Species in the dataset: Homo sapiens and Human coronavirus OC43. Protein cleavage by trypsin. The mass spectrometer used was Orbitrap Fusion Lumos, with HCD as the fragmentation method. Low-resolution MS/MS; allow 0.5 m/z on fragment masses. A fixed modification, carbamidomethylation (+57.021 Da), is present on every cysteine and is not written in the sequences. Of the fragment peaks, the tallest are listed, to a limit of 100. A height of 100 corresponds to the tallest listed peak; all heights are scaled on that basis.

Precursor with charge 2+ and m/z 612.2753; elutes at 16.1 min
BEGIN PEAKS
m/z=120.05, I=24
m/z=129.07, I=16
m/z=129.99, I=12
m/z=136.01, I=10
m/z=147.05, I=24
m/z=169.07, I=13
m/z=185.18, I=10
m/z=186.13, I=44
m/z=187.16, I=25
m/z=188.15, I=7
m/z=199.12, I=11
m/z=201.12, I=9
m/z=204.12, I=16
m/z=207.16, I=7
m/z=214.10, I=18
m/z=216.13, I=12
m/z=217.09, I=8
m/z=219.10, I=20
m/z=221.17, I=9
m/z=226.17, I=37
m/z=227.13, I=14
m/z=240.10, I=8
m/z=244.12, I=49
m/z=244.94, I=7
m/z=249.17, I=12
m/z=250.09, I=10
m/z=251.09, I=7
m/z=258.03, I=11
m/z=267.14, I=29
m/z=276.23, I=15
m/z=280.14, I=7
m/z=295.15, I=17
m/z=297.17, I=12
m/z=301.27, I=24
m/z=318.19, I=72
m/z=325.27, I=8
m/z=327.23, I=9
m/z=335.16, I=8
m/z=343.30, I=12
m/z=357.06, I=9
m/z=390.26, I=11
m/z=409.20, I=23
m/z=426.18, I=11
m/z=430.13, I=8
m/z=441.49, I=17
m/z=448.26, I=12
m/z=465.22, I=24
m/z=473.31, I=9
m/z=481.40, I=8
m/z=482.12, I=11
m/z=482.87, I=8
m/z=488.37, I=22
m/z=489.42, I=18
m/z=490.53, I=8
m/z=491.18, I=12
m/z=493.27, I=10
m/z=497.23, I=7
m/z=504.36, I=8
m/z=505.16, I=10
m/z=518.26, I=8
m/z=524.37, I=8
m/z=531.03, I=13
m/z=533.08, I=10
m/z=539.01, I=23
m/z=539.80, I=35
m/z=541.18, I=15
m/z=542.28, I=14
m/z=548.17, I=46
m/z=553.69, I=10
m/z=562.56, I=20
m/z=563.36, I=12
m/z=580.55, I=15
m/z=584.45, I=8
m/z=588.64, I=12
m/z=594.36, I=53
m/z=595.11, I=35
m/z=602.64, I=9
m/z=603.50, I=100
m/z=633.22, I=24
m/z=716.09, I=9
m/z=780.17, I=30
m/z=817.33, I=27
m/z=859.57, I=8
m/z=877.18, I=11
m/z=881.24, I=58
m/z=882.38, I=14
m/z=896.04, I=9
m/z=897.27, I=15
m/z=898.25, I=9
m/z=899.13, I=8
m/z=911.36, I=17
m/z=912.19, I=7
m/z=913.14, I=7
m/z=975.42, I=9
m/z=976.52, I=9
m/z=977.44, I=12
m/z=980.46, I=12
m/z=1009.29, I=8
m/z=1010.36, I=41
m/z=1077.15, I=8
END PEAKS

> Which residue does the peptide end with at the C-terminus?
It is lysine (K).

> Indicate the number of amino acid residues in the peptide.
A total of 10 residues.

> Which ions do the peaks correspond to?
147.05 is y1, 276.23 is y2, 518.26 is y4, 633.22 is y5, 780.17 is y6, 881.24 is y7, 980.46 is y8, 548.17 is y9^2, 244.12 is b2, 129.07 is y1-18, 258.03 is y2-18, 226.17 is b2-18, 325.27 is b3-18, 426.18 is b4-18, 216.13 is a2, 603.50 is prec-18^2, 882.38 is y7 isotope

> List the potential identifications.
ENVTM(+15.99)DEIEK
Estimated probability: 0.99

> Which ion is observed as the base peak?
m/z: 603.50 | Ion: prec-18^2 | Description: the whole peptide after loss of water